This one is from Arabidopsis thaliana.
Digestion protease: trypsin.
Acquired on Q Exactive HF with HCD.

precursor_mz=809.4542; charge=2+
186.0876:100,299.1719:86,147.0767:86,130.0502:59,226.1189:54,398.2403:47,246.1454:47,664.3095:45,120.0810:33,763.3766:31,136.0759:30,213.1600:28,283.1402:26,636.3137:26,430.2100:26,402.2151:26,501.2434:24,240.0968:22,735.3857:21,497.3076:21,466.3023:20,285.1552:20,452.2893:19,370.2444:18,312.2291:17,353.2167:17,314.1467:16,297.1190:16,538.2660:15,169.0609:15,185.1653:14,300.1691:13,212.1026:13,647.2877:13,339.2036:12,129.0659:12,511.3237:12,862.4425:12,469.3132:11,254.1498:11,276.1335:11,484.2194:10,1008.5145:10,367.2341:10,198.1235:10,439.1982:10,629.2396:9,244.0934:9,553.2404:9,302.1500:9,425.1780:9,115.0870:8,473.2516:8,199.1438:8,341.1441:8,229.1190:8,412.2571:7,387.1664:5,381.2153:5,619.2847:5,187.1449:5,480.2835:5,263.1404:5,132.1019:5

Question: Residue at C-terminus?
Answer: The residue is glutamine (Q).

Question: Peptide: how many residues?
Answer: Peptide length = 15 residues.

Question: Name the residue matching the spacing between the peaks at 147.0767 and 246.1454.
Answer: The interval measures 99.0687 and matches valine (V), residue mass 99.0684.

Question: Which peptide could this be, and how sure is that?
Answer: GQLVVIPQGFAYVVQ, probability 99%

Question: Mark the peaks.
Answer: 147.0767: y1, 246.1454: y2, 1008.5145: y9, 186.0876: b2, 299.1719: b3, 398.2403: b4, 497.3076: b5, 129.0659: y1-H2O, 130.0502: y1-NH3, 229.1190: y2-NH3, 169.0609: b2-NH3, 381.2153: b4-NH3, 480.2835: b5-NH3, 370.2444: a4, 469.3132: a5, 185.1653: LV-CO internal, 198.1235: PQ-CO internal, 199.1438: VV internal, 213.1600: LV internal, 226.1189: PQ internal, 263.1404: YV internal, 276.1335: GFA internal, 283.1402: PQG internal, 312.2291: LVV internal, 339.2036: IPQ internal, 430.2100: PQGF internal, 439.1982: GFAY internal, 501.2434: PQGFA internal, 664.3095: PQGFAY internal, 120.0810: F immonium, 136.0759: Y immonium